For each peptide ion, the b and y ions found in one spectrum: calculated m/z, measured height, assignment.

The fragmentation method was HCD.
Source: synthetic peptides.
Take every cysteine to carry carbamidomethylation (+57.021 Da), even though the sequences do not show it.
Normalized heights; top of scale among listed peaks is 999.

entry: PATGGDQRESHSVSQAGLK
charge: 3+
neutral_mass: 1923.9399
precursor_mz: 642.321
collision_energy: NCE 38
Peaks
147.113 | 589 y1
169.097 | 999 b2
260.197 | 170 y2
270.145 | 130 b3
317.218 | 500 y3
384.188 | 20 b5
388.255 | 509 y4
499.215 | 110 b6
516.314 | 90 y5
568.758 | 190 b11^2+
603.346 | 420 y6
612.274 | 280 b12^2+
661.808 | 80 b13^2+
702.414 | 150 y7
713.873 | 559 y13^2+
789.446 | 270 y8
828.408 | 490 y16^2+
833.382 | 90 b17^2+
878.932 | 859 y17^2+
912.417 | 40 b9
914.451 | 619 y18^2+
1013.537 | 40 y10
END

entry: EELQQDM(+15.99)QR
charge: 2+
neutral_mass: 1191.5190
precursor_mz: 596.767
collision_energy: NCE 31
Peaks
175.119 | 110 y1
259.092 | 509 b2
303.178 | 130 y2
347.153 | 10 y5^2+
372.177 | 70 b3
411.182 | 120 y6^2+
450.213 | 370 y3
467.724 | 150 y7^2+
500.235 | 30 b4
565.240 | 539 y4
693.298 | 999 y5
821.357 | 539 y6
934.441 | 310 y7
END

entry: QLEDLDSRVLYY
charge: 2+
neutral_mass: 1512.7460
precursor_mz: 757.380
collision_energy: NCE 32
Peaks
182.081 | 310 y1
242.150 | 250 b2
345.145 | 529 y2
371.193 | 120 b3
458.229 | 40 y3
479.235 | 40 b8^2+
486.219 | 40 b4
514.774 | 20 y8^2+
528.770 | 70 b9^2+
585.312 | 20 b10^2+
599.304 | 10 b5
666.843 | 80 b11^2+
713.398 | 80 y5
800.430 | 999 y6
915.457 | 769 y7
957.464 | 60 b8
1028.541 | 460 y8
1056.532 | 80 b9
1143.568 | 519 y9
1169.616 | 160 b10
1272.611 | 709 y10
1332.679 | 30 b11
1385.695 | 90 y11
END

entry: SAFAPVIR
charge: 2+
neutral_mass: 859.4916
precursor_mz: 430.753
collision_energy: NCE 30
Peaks
159.076 | 220 b2
175.119 | 100 y1
242.666 | 420 y4^2+
278.184 | 10 y5^2+
288.203 | 40 y2
306.145 | 220 b3
377.182 | 20 b4
387.271 | 40 y3
484.324 | 999 y4
555.361 | 470 y5
702.430 | 599 y6
773.467 | 20 y7
END

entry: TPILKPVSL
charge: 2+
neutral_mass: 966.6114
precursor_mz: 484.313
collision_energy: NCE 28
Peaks
132.102 | 150 y1
199.108 | 220 b2
219.134 | 260 y2
312.192 | 140 b3
375.250 | 20 b7^2+
385.263 | 30 y7^2+
415.255 | 360 y4
418.766 | 30 b8^2+
425.276 | 90 b4
433.789 | 999 y8^2+
543.350 | 290 y5
553.371 | 40 b5
650.424 | 10 b6
656.434 | 529 y6
749.492 | 110 b7
769.518 | 370 y7
836.524 | 30 b8
866.571 | 80 y8
END